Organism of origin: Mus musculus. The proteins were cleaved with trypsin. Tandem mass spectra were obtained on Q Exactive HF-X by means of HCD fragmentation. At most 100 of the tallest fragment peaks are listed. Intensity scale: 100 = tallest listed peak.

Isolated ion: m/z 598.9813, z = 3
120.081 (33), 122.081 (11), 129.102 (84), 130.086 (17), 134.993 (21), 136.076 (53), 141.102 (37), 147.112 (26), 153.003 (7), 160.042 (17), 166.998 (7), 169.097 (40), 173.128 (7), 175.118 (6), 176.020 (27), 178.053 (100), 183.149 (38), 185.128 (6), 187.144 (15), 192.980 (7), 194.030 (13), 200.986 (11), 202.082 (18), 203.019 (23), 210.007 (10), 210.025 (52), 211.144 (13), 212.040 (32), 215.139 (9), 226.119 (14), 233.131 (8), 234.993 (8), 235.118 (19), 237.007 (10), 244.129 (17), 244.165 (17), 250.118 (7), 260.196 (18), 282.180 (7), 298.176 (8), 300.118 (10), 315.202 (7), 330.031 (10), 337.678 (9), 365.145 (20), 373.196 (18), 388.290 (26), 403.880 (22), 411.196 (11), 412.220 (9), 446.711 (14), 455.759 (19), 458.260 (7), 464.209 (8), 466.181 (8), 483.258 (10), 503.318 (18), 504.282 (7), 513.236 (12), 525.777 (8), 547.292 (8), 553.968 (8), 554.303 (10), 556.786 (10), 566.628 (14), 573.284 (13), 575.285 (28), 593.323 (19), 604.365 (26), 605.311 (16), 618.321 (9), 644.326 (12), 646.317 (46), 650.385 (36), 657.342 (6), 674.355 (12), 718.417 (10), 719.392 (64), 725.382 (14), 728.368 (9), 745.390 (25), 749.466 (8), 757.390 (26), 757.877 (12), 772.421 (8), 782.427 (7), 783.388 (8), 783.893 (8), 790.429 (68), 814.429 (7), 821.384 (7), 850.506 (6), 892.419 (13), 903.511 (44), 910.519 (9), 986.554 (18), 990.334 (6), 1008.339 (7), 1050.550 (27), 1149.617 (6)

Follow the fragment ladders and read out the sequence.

For precursor m/z 598.9813 and charge 3+: neutral mass 1793.922 Da.

Here is the y series, read from the C-terminus and starting from water plus a proton (19.018):
y1 147.112: +128.094 = K
y2 260.196: +113.084 = L/I
y3 388.290: +128.094 = K
y4 503.318: +115.028 = D
y5 604.365: +101.047 = T
y6 719.392: +115.027 = D
y7 790.429: +71.037 = A
y8 903.511: +113.082 = L/I
y9 1050.550: +147.039 = M(+15.99)
y10 1149.617: +99.067 = V
Gap between the last y ion and the whole peptide (MH+): 645.31 = a gap of unknown composition

b ions read from the N-terminal end; the starting point is a proton (1.007):
b2 169.097: +168.090 = a gap that could be A + P
b3 282.180: +113.083 = L/I
b5 483.258: +201.078 = a gap that could be N + S
b6 646.317: +163.059 = Y
b7 745.390: +99.073 = V
b8 892.419: +147.029 = M(+15.99)

Partial sequence: {168.090}L{201.078}YVM[+15.9949]LADTDKLK. I and L are not distinguished.

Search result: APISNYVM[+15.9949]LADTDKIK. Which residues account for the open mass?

168.090 = AP (calculated 168.090)
201.078 = SN (calculated 201.075)
The whole peptide comes to 1793.923 Da, against 1793.922 measured.

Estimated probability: 99%
Ion assignments: 147.112 y1+, 260.196 y2+, 388.290 y3+, 503.318 y4+, 604.365 y5+, 719.392 y6+, 790.429 y7+, 903.511 y8+, 1050.550 y9+, 525.777 y9++, 1149.617 y10+, 169.097 b2+, 282.180 b3+, 483.258 b5+, 646.317 b6+, 745.390 b7+, 892.419 b8+, 129.102 y1-H2O+, 130.086 y1-NH3+, 772.421 y7-H2O+, 986.554 y9-CH4SO+, 141.102 a2+, 618.321 a6+, 298.176 int. PIS, 365.145 int. SNY, 412.220 int. PISN, 458.260 int. TDKI, 575.285 int. PISNY, 136.076 imm. Y